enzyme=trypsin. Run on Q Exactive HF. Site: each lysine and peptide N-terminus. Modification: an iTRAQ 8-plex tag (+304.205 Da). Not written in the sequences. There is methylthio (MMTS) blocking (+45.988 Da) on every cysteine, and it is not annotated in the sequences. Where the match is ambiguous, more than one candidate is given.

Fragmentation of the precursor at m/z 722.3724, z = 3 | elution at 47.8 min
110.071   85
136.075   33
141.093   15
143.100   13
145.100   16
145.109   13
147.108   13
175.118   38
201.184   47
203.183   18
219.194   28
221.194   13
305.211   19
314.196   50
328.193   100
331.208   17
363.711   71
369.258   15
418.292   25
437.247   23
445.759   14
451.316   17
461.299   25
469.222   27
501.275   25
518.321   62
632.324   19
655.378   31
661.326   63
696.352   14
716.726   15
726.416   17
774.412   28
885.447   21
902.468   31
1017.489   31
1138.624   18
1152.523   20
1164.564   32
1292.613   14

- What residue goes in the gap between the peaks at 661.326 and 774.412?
  Observed difference: 113.086. Matching residue: leucine or isoleucine (L/I). Residue mass: 113.084.

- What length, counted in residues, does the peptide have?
  Number of residues: 18.

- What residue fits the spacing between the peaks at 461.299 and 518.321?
  For a gap of 57.022, the match is glycine (G), with residue mass 57.021.

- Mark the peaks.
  {"y1+ +R": 175.118, "y3+ +GV": 331.208, "y7+": 661.326, "y8+ +L": 774.412, "y9+ +Q": 902.468, "y10+ +D": 1017.489, "y11+ +F": 1164.564, "y12+ +Q": 1292.613, "b2+ +GV": 461.299, "b3+ +G": 518.321, "b4+ +H": 655.378, "b4++": 328.193, "b5+ +A": 726.416, "b5++": 363.711, "b6++ +F": 437.247, "b7++ +Q": 501.275, "b9++ +FD": 632.324, "b10++ +Q": 696.352, "y9-NH3+": 885.447, "H immonium": 110.071, "intact tag": 305.211}

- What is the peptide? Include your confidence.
  * GVGHAFQFDQLGSGEGVR	high